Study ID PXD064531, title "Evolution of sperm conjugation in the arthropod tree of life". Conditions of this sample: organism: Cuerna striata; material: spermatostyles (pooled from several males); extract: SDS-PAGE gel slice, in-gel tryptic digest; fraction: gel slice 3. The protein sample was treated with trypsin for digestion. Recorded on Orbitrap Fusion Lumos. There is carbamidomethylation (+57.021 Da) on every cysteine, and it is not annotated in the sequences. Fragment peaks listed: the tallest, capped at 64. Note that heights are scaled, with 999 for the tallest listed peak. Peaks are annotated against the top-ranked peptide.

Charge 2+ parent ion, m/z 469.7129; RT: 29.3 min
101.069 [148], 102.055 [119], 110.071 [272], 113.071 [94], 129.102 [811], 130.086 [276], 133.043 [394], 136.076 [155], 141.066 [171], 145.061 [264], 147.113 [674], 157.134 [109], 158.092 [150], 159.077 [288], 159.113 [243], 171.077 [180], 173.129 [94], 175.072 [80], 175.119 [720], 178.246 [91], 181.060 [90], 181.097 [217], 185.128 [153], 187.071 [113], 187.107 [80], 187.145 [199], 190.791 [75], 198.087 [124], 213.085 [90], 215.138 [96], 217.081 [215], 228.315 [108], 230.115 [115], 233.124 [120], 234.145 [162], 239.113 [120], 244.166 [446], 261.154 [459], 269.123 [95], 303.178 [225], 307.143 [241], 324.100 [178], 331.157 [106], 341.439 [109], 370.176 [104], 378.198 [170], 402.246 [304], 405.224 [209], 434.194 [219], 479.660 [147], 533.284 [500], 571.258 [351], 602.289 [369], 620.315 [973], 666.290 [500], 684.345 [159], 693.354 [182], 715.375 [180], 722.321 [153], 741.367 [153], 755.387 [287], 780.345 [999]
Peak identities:
- y1 +R, 175.12
- y2 +Q, 303.18
- y3 +V, 402.25
- y4 +M, 533.28
- y5 +S, 620.32
- y6 +C, 780.35
- b2 +GT, 159.08
- y1-NH3, 158.09
- b2-H2O, 141.07
- immonium C(cam), 133.04
Best hit: GTCSMVQR
Conf.: 0.99
PTMs: only the fixed ones; Chemical formula: C35H63N13O13S2; Mass error: +0.3 ppm; Intensity explained: 31%; From protein: Uncharacterized protein (g.23206, A0A1B6GWR3); Protein positions: 38-45; Observed mass: 937.411 Da